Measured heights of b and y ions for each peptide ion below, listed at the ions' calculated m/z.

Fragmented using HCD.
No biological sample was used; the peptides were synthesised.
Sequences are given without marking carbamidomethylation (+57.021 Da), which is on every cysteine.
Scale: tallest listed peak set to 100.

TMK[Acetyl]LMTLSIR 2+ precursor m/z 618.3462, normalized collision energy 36
175.1190[19] y1;233.0954[11] b2;288.2030[3] y2;375.2350[10] y3;403.2010[40] b3;
488.3191[12] y4;502.3021[1] y8 2+;516.2850[2] b4;589.3668[39] y5;720.4073[100] y6;
833.4913[99] y7;1003.5969[78] y8;1134.6373[1] y9

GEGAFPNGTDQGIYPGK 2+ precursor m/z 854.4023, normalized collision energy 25
147.1128[1] y1;187.0713[2] b2;204.1343[2] y2;244.0928[8] b3;301.1870[54] y3;
315.1299[17] b4;462.1983[28] b5;464.2504[33] y4;559.2511[2] b6;623.8068[52] y12 2+;
634.3559[3] y6;673.2940[2] b7;697.3409[35] y13 2+;732.8595[2] y14 2+;761.3702[3] y15 2+;
762.4145[5] y7;877.4414[3] y8;978.4891[3] y9;1035.5105[7] y10;1074.4487[1] b11;
1149.5535[4] y11;1244.5542[10] b13;1246.6062[100] y12;1393.6747[7] y13;1407.6176[13] b14

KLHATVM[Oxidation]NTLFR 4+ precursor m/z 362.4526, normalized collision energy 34
175.1190[70] y1;190.1263[2] b3 2+;218.1394[1] y3 2+;242.1863[3] b2;276.1686[3] b5 2+;
322.1874[100] y2;325.7029[14] b6 2+;379.2452[5] b3;399.2206[7] b7 2+;435.2714[47] y3;
450.2823[2] b4;456.2420[1] b8 2+;536.3191[4] y4;551.3300[3] b5;650.3984[4] b6;
797.4338[1] b7

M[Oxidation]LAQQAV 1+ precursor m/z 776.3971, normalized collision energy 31
118.0863[5] y1;189.1234[10] y2;261.1267[100] b2;317.1819[13] y3;332.1638[86] b3;
445.2405[8] y4;460.2224[38] b4;516.2776[3] y5;588.2810[22] b5;659.3181[15] b6

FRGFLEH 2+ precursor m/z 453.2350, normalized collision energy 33
156.0768[100] y1;285.1194[4] y2;304.1768[5] b2;361.1983[1] b3;508.2667[11] b4;
602.2933[4] y5;621.3508[18] b5;750.3933[53] b6

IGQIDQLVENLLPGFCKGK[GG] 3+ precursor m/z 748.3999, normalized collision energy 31
261.1557[1] y1;299.1714[7] b3;318.1772[1] y2;412.2554[3] b4;446.2722[4] y3;
454.2263[55] y7 2+;510.7684[4] y8 2+;527.2824[3] b5;606.3028[5] y4;655.3409[4] b6;
753.3712[4] y5;768.4250[7] b7;810.3927[8] y6;867.4935[9] b8;907.4454[100] y7;
996.5360[7] b9;1020.5295[5] y8;1065.5542[2] y18 2+;1110.5790[19] b10;1223.6631[14] b11;
1336.7471[1] b12

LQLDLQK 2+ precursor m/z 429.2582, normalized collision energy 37
147.1128[50] y1;242.1499[100] b2;275.1714[51] y2;355.2340[2] b3;388.2554[58] y3;
470.2609[16] b4;503.2824[40] y4;616.3665[42] y5;744.4250[9] y6